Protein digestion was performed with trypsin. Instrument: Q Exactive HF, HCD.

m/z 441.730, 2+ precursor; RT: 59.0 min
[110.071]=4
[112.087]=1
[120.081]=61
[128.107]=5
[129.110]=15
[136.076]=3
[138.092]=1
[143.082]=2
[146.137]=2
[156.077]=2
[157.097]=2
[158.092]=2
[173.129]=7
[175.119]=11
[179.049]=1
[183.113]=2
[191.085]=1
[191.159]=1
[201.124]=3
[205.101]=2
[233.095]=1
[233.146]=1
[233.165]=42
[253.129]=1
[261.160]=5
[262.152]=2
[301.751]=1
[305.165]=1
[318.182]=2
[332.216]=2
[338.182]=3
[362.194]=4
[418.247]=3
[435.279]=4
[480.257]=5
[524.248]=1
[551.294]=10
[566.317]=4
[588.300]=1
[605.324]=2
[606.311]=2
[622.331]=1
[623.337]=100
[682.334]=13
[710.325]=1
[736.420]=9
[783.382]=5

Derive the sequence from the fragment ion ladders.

The precursor at m/z 441.730, charge 2+, has a neutral mass of 881.445 Da.

y ions read from the C-terminal end; the starting point is water plus a proton (19.018):
y1 175.119: +156.101 = R
y ion 480.257: +305.138 = a gap that this step does not resolve
y ion 551.294: +71.037 = A
y ion 682.334: +131.040 = M
y ion 783.382: +101.048 = T
Whole peptide (MH+) minus the last y ion: 99.07 = V

Partial sequence: VTMA<305.138>R.

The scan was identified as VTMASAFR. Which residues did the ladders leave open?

Gap 305.138 -> SAF (305.138)
Total: 881.443 Da calculated, 881.445 Da from the precursor.

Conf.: 99%
Peak assignments: [(112.087, "Imm-R-NH3"), (120.081, "Imm-F"), (158.092, "y1-NH3"), (173.129, "a2"), (175.119, "y1"), (183.113, "b2-H2O"), (201.124, "b2"), (305.165, "y2-NH3"), (480.257, "y4"), (551.294, "y5"), (682.334, "y6"), (783.382, "y7")]